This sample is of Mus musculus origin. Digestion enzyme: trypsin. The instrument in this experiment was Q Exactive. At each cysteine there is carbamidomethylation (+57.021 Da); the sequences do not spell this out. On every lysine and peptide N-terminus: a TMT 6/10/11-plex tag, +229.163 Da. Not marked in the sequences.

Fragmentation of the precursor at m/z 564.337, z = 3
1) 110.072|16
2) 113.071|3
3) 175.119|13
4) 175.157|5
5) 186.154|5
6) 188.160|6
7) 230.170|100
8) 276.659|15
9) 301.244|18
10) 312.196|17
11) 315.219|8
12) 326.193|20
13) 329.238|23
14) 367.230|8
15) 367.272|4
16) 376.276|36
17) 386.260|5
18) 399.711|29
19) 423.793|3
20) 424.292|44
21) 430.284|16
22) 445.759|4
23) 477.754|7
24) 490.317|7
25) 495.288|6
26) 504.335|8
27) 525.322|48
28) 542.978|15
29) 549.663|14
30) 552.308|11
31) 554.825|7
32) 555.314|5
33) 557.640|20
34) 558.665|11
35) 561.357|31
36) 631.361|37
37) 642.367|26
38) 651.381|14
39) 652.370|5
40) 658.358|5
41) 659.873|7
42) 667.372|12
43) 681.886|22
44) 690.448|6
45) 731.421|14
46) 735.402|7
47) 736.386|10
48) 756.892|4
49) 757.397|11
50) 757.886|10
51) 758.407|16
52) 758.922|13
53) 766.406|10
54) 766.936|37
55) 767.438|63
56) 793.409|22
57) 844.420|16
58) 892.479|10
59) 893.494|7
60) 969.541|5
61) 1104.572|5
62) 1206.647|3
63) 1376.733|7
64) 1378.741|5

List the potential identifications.
VTPDSDKNK [99%]

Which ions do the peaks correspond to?
tag ion at 230.170 | a1 at 301.244 | b1 at 329.238 | y1 at 376.276 | y3(2+) at 424.292 | b2 at 430.284 | y2 at 490.317 | y5(2+) at 525.322 | precursor-NH3(3+) at 558.665 | y7(2+) at 631.361 | b4 at 642.367 | b8(2+) at 658.358 | y8(2+) at 681.886 | b6 at 844.420

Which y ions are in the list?
y1, y2, y3, y5, y7 and y8.